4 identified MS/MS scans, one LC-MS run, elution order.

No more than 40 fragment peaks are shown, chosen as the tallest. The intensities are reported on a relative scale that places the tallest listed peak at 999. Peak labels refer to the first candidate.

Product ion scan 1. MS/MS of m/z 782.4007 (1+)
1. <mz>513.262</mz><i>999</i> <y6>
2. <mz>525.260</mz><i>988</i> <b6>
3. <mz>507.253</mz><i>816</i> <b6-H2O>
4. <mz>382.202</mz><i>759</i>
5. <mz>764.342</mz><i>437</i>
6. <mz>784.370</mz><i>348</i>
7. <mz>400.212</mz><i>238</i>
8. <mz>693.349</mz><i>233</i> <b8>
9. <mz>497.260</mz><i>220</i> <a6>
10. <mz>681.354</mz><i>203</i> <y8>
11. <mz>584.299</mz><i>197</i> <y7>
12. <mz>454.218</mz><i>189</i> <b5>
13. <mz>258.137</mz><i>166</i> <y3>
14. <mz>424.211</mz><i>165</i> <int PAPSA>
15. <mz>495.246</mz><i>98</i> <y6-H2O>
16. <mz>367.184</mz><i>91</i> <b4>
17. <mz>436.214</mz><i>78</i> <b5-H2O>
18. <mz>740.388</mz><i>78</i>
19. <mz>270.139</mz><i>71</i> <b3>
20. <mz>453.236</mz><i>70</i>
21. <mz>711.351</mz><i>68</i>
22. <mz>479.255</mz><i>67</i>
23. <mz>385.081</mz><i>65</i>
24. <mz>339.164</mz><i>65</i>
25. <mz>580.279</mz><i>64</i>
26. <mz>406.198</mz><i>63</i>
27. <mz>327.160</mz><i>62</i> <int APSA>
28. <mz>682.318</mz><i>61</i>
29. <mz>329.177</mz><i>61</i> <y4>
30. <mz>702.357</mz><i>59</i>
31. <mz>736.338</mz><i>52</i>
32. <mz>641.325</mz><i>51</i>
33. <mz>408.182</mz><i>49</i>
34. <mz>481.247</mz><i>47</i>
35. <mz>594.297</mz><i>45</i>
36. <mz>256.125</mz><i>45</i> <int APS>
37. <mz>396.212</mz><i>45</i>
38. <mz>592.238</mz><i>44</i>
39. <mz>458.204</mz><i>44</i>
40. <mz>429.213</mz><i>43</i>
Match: TPAPSAPAA (confidence 99%)
Theoretical neutral mass: 781.3970 Da | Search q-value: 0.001

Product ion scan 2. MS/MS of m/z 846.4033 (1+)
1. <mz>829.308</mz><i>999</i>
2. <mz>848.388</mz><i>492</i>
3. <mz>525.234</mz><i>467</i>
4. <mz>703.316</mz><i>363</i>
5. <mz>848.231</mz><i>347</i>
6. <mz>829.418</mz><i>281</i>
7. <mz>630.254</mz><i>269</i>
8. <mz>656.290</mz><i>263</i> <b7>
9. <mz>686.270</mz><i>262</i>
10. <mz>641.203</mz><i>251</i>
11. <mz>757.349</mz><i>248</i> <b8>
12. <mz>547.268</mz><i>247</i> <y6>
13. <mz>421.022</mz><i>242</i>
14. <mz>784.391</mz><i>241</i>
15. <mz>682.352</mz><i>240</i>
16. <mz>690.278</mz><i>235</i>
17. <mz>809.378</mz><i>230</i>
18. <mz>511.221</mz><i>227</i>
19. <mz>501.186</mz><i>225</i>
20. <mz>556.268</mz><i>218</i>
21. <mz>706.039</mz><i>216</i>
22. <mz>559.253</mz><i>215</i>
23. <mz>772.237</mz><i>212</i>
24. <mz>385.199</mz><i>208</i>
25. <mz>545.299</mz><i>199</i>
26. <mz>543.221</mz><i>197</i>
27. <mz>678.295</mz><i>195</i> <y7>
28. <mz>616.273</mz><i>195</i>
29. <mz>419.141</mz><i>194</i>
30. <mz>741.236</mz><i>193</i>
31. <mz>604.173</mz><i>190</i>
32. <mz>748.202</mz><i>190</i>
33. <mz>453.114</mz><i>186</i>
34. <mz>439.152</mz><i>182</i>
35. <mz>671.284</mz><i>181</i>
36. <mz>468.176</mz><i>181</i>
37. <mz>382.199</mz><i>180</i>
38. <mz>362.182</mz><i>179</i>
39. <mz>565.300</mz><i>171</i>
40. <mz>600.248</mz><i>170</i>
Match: APMPTASTA (confidence 85%); else other (confidence 15%)
Theoretical neutral mass: 845.3953 Da | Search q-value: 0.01

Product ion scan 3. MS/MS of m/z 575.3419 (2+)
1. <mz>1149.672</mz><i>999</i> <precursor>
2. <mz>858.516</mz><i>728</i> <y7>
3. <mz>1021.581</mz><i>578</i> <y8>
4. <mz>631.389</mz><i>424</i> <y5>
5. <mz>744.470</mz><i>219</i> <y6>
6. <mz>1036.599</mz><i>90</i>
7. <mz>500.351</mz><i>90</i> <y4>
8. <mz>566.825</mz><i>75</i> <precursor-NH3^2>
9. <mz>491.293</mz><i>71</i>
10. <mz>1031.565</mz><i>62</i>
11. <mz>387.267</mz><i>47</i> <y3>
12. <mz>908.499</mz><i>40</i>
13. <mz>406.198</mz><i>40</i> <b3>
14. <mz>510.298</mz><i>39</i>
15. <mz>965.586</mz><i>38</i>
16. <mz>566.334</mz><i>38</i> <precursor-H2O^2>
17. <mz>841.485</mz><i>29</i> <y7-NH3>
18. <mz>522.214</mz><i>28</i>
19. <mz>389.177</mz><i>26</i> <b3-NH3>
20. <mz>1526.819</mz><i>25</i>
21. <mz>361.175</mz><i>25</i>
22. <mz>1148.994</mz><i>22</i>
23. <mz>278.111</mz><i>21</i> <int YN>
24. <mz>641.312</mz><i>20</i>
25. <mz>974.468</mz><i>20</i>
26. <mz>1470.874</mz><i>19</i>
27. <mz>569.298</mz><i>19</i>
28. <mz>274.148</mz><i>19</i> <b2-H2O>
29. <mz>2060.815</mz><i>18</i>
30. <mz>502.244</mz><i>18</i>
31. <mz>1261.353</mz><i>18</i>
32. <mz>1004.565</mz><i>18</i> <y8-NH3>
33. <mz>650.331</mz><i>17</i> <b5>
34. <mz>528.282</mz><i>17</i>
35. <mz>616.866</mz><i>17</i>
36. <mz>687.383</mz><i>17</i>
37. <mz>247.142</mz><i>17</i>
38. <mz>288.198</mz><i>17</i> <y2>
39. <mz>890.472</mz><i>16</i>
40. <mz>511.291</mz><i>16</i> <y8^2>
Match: KYNIMLVRL (confidence 99%)
Theoretical neutral mass: 1148.6740 Da | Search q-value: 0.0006

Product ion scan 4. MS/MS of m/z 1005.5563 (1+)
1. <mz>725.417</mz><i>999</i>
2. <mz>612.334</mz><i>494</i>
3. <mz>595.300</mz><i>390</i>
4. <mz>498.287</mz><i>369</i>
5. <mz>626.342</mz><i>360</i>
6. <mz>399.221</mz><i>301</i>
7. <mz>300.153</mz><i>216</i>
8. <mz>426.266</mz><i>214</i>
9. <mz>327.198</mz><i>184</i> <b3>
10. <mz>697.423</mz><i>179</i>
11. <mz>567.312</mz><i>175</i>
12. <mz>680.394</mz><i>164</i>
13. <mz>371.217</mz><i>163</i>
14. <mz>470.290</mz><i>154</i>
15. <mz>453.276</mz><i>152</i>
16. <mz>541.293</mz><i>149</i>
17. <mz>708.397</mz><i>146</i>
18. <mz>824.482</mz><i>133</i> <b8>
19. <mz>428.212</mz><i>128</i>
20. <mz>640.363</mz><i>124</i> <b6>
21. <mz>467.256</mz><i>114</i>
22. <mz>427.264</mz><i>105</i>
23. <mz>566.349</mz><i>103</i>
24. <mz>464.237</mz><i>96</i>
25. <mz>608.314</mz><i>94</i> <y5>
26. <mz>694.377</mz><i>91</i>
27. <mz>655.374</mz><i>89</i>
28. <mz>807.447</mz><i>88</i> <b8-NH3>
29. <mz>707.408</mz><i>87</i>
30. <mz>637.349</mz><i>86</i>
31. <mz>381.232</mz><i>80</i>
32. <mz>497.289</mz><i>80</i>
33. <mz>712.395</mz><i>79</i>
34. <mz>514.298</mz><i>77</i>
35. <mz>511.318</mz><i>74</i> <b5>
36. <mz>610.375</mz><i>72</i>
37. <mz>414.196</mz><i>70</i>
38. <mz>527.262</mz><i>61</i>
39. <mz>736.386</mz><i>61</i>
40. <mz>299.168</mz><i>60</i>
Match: NLVAIELAY (confidence 90%)
Theoretical neutral mass: 1004.5542 Da | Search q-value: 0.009
Likely co-fragmented peptide: ALDVVNLVY [z=1] - 300.15: b3, 399.22: b4, 498.29: b5, 612.33: b6, 725.42: b7

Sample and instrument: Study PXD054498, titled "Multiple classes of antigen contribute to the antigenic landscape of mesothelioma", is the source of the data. Organism(s): Homo sapiens. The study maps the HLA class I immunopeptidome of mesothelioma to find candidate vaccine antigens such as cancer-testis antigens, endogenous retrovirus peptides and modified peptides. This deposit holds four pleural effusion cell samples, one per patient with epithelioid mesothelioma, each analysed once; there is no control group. Conditions of this sample: material: pleural effusion cells; clinical group: epithelioid malignant pleural mesothelioma; extract: HLA class I peptides (W6/32 immunoprecipitation). The peptides were not produced by a protease digestion step. For these measurements the instrument was Bruker Daltonics timsTOF series.